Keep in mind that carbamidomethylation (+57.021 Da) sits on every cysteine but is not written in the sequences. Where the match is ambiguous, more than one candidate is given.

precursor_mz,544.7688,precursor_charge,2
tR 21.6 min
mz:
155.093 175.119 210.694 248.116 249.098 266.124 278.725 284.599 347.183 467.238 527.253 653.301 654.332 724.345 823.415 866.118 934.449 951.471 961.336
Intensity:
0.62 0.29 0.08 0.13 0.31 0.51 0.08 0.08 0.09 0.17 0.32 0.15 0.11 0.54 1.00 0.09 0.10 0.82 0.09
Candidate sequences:
1. HQVAAFMER - near certain, 99%
Calculated monoisotopic mass: 1087.5233 Da
Peak identities:
175.119 → y1
248.116 → b2-H2O
249.098 → b2-NH3
266.124 → b2
347.183 → b3-H2O
467.238 → y8-H2O++
653.301 → y5
654.332 → b6
724.345 → y6
823.415 → y7
934.449 → y8-NH3
951.471 → y8

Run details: Species in the dataset: Escherichia coli and Saccharomyces cerevisiae. Conditions of this sample: material: recombinant Trx-Pol32 RBM (aa 248-264) fusion protein expressed in E. coli; treatment: in vitro kinase reaction with TAP-tagged Cka2. Digestion was done with trypsin. Fragment spectra were generated by HCD and measured on Orbitrap Exploris 480.